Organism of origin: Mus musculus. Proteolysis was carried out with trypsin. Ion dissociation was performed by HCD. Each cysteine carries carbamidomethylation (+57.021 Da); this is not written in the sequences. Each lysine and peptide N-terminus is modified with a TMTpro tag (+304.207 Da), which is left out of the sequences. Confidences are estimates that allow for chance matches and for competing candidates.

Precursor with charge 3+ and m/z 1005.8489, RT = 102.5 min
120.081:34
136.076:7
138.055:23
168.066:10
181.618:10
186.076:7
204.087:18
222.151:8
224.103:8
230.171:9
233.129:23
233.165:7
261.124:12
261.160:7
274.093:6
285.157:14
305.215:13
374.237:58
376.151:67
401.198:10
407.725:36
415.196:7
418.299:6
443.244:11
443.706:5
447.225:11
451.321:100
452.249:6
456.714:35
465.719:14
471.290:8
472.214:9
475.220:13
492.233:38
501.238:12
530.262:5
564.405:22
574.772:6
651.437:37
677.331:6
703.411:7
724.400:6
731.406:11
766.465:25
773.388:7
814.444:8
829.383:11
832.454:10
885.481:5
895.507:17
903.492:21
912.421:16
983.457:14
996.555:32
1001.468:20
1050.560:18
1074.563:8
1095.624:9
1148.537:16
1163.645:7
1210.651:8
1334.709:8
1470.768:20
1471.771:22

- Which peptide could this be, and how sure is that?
  S[Phospho]PPYTAFLGNLPYDVTEDSIK
Estimated probability: 0.99

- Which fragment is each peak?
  {"451.321": "y(1)", "564.405": "y(2)", "651.437": "y(3)", "766.465": "y(4)", "895.507": "y(5)", "996.555": "y(6)", "1095.624": "y(7)", "1210.651": "y(8)", "1470.768": "y(10)", "472.214": "b(1)", "829.383": "b(4)", "1001.468": "b(6)", "1148.537": "b(7)", "471.290": "b(2)-H3PO4", "731.406": "b(4)-H3PO4", "832.454": "b(5)-H3PO4", "912.421": "b(5)-H2O", "903.492": "b(6)-H3PO4", "983.457": "b(6)-H2O", "1050.560": "b(7)-H3PO4", "1163.645": "b(8)-H3PO4", "1334.709": "b(10)-H3PO4", "233.129": "int PY-CO", "233.165": "int FL-CO", "261.124": "int PY", "261.160": "int FL", "285.157": "int LGN", "376.151": "int PYD", "475.220": "int PYDV", "530.262": "int PPYTA", "677.331": "int PPYTAF", "120.081": "F immonium", "136.076": "Y immonium", "305.215": "cleaved tag", "1471.771": "y(10) M+1"}

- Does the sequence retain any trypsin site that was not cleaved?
  Missed sites: 0.

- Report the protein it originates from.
  Eukaryotic translation initiation factor 4B (Eif4b, Q8BGD9), residues 93 to 113.